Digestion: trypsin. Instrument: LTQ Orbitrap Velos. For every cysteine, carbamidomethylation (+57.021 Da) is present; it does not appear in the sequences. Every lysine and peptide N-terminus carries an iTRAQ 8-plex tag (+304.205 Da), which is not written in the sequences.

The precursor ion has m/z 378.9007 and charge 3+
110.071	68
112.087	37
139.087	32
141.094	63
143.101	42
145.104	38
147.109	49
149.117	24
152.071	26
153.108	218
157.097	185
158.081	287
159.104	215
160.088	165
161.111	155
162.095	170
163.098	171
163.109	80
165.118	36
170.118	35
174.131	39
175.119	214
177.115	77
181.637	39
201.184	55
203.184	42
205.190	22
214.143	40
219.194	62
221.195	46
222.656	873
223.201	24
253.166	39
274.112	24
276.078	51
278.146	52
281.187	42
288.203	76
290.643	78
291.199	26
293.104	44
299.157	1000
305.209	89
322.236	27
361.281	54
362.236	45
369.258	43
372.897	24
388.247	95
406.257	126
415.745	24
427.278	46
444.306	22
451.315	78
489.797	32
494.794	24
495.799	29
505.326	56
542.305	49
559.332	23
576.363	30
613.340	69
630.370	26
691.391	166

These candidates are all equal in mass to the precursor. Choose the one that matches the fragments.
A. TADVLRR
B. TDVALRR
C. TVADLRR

C, TVADLRR. Matched b and y ions: 5 for A, 5 for B and 9 for C.

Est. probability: 98%
Interpreted peaks: R-NH3 immonium at 112.087, y1 at 175.119, y3-NH3²⁺ at 214.143, y3²⁺ at 222.656, precursor-H2O³⁺ at 372.897, b1 at 406.257, y3-NH3 at 427.278, y3 at 444.306, b2 at 505.326, y4-NH3 at 542.305, y4 at 559.332, b3 at 576.363, y5-NH3 at 613.340, y5 at 630.370, b4 at 691.391